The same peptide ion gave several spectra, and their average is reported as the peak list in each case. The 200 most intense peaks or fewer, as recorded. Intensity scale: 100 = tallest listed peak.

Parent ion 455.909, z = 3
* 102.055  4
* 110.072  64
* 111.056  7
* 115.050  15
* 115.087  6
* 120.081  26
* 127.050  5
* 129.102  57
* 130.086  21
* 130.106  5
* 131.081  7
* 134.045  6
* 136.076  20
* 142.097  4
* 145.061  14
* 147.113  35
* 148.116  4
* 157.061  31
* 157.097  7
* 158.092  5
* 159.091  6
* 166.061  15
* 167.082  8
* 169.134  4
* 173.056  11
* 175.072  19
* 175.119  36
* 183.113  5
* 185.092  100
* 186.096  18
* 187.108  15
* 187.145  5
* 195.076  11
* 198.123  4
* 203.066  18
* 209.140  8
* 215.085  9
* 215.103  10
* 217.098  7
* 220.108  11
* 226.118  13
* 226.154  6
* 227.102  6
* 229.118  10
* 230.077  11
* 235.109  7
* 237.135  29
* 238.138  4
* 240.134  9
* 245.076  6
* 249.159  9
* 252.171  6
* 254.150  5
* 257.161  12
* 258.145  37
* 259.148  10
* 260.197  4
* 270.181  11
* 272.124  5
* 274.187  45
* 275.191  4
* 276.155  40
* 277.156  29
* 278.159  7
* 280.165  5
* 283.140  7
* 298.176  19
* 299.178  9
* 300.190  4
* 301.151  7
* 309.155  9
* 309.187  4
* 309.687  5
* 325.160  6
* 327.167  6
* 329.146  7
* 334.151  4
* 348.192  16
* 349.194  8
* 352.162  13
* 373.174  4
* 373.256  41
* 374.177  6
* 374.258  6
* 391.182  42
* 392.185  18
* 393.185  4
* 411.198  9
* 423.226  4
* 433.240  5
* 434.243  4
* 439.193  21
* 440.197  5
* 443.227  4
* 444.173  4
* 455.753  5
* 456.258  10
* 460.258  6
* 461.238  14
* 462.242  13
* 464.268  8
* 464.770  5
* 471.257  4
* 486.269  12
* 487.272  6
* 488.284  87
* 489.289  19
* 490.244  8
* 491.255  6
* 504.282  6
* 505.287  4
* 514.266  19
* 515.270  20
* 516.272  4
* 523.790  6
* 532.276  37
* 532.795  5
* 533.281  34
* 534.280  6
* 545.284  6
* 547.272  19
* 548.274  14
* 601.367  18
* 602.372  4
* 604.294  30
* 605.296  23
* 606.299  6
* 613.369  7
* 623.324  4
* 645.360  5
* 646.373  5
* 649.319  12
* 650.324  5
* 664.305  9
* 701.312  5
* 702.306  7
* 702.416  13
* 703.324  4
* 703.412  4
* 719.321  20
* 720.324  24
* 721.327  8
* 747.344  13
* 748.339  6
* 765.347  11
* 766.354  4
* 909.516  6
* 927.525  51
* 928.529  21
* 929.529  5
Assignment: SDVHPQTLDVVR
Match confidence: 99%
Not ruled out: n/a
Calculated monoisotopic mass: 1364.7048 Da | Matched intensity: 31% | From protein: Glycine dehydrogenase (decarboxylating) (gcvP, P33195) | Protein positions: 177-188 | Species: Escherichia coli
Fragment annotation:
110.072	Imm-H
158.092	y1-NH3
175.072	a2
175.119	y1
203.066	b2
257.161	y2-NH3
274.187	y2
275.191	y2 M+1
309.155	internal PQT-H2O
327.167	internal PQT
352.162	internal DVH
373.256	y3
374.177	b7-H2O 2+
374.258	y3 M+1
411.198	a4
439.193	b4
440.197	b4 M+1
462.242	internal VHPQ
464.268	y8 2+
464.770	y8 2+ M+1
471.257	y4-NH3
488.284	y4
489.289	y4 M+1
523.790	y9-H2O 2+
532.795	y9 2+
601.367	y5
602.372	y5 M+1
664.305	b6
702.416	y6
703.412	y6 M+1
747.344	b7-H2O
748.339	b7-H2O M+1
765.347	b7
766.354	b7 M+1
909.516	y8-H2O
927.525	y8
928.529	y8 M+1
929.529	y8 M+2

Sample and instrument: organism=Escherichia coli. Spectra were acquired by HCD fragmentation.